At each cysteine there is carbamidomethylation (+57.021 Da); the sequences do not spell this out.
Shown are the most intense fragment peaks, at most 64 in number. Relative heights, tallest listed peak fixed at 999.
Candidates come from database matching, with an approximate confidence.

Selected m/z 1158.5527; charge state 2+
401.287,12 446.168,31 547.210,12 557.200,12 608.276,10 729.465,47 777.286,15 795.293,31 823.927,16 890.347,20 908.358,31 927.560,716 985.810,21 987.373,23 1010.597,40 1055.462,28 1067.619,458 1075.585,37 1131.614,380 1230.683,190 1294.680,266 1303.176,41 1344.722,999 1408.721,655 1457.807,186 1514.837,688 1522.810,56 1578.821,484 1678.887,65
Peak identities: y12-64 at 1344.72; y8 at 927.56; y14-64 at 1514.84; y12 at 1408.72; y14 at 1578.82; y10-64 at 1067.62; y10 at 1131.61; y11 at 1294.68; y11-64 at 1230.68; y13-64 at 1457.81; y6 at 729.47; y9-64 at 1010.60; b7 at 795.29; b4 at 446.17; b7-18 at 777.29; y3 at 401.29; b5-18 at 557.20
Hits:
- SGWDEYGINYGM[Oxidation]PTSQLIIR	probable, 90%
PTMs: oxidation on M12
Chemical formula: C103H154N26O33S
Neutral mass: 2315.091 Da
Stretches of unproven order: S1-D4, E5-Y6, G11-M12, P13-T14, S15-L17, I18-R20

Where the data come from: Proteins were subjected to digestion with trypsin. Data were collected on Q Exactive.